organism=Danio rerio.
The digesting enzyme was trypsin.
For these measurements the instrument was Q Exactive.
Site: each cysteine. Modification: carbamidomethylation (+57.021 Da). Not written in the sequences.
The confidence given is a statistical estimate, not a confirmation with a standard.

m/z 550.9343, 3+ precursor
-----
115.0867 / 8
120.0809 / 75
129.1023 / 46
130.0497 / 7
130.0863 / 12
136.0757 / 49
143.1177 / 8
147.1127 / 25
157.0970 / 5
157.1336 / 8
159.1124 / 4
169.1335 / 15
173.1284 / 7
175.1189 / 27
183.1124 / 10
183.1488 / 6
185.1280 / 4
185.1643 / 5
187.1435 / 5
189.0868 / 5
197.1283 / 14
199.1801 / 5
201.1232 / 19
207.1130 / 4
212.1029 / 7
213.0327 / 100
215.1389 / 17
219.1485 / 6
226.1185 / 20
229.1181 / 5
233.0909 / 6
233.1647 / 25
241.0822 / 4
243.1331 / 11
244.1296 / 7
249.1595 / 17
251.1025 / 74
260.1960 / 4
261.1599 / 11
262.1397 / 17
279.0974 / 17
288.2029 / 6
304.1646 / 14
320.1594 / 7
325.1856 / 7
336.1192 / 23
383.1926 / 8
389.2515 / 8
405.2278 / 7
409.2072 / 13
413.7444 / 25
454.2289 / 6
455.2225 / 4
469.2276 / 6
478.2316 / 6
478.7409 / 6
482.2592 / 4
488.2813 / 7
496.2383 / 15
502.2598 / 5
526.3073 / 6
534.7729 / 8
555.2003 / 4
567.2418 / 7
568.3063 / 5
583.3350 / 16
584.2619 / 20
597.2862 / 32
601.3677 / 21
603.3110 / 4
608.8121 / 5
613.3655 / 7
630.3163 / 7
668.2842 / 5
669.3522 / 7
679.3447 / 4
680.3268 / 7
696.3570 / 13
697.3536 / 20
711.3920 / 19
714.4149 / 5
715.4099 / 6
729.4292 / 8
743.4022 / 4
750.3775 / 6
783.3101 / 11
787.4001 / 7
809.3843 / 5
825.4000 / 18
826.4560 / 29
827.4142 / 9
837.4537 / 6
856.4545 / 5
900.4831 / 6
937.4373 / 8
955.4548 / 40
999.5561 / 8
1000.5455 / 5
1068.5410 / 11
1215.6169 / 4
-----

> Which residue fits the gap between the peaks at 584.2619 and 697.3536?
Gap of 113.0917 observed, consistent with residue mass 113.0841 for leucine or isoleucine (L/I).

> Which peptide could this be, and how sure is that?
[Acetyl]-SDKPNLEEVTSFDK [99%]

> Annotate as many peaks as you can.
imm. F 120.0809 | y1-H2O 129.1023 | b1 130.0497 | y1-NH3 130.0863 | y1 147.1127 | y2-H2O 244.1296 | y2 262.1397 | internal PNL 325.1856 | y3 409.2072 | internal PNLE 454.2289 | internal DKPN 455.2225 | y4-H2O 478.2316 | y4 496.2383 | b5-NH3 567.2418 | b5 584.2619 | y5 597.2862 | a6 669.3522 | b6-H2O 679.3447 | b6-NH3 680.3268 | y6 696.3570 | b6 697.3536 | y7 825.4000 | b8-H2O 937.4373

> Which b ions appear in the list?
b1, b5 and b6.

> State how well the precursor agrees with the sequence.
Calculated m/z: 550.9334; error: +1.6 ppm.

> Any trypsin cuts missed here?
It has none.